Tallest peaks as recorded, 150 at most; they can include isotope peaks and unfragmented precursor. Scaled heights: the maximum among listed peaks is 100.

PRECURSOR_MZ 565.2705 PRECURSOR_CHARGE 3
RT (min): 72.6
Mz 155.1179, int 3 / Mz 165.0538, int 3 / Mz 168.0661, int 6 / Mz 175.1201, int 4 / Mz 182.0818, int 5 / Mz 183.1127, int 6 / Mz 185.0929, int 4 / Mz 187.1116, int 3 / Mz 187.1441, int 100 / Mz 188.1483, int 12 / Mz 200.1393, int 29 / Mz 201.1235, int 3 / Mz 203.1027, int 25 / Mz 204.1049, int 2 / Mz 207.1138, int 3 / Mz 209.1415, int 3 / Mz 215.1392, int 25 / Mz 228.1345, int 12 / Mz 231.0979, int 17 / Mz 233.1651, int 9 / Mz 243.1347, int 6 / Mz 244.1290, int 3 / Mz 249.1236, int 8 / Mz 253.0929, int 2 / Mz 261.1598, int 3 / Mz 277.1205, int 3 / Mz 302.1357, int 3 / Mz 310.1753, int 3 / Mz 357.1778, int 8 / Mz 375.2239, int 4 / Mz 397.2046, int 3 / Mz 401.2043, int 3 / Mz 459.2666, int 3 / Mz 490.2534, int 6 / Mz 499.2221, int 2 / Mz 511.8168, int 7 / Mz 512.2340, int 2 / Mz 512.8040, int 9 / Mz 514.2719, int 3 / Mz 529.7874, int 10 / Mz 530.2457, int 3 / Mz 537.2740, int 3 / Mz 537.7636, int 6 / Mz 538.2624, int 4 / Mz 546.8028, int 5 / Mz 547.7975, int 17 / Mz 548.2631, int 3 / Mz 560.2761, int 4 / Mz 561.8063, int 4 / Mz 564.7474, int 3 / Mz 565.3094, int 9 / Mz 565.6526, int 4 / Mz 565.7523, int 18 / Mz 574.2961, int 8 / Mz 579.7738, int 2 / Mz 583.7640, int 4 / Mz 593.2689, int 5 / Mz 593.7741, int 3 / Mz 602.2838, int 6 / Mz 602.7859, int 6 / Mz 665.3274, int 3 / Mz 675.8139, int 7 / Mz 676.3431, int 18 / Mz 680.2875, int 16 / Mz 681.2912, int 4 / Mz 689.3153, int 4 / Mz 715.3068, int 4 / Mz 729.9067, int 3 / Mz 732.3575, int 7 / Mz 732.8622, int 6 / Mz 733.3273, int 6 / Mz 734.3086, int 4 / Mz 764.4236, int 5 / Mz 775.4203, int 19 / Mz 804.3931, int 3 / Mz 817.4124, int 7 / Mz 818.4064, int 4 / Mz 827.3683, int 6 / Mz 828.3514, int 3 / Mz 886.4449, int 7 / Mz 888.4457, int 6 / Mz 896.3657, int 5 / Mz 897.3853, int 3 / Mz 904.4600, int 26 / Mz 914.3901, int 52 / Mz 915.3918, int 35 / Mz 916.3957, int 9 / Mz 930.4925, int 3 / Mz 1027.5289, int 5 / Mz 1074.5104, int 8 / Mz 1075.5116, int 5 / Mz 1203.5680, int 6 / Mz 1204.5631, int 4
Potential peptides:
#1 TELFEGEAKEYSYK (99%)
Modifications: none
Calculated mass: 1692.7883 Da
Precursor mass error: +0.8 ppm
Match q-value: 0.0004
Protein: Pyruvate kinase (pyk, A0A0H2ZQE0)
Position in protein: 96-109
Measured neutral mass: 1692.790 Da
Residues whose order the peaks leave open: T1-E2, G6-E7, Y13-K14
Peak annotations: 310.1753 is y2 | 397.2046 is y3 | 560.2761 is y4 | 689.3153 is y5 | 817.4124 is y6 | 888.4457 is y7 | 1074.5104 is y9 | 537.7636 is y9++ | 1203.5680 is y10 | 602.2838 is y10++ | 675.8139 is y11++ | 732.3575 is y12++ | 231.0979 is b2 | 593.2689 is y10-H2O++ | 203.1027 is a2 | 204.1049 is a2 isotope | 538.2624 is y9++ isotope | 593.7741 is y10-H2O++ isotope | 602.7859 is y10++ isotope | 732.8622 is y12++ isotope | 1075.5116 is y9 isotope | 1204.5631 is y10 isotope

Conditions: This sample is of Streptococcus pneumoniae D39 origin. Cells grown in C+Y to OD600 0.2, detergent lysis and sonication, GFP-Trap pull-down; on-bead miST digestion (deoxycholate, chloroacetamide, Trypsin/LysC), SCX desalting; LC-MS/MS on Orbitrap Exploris 480. Recorded for this sample: strain: D39; material: cell lysate; medium: C+Y medium; time: exponential phase (OD600 0.2); extract: GFP-Trap pull-down. Enzyme: trypsin. Acquired on Orbitrap Exploris 480.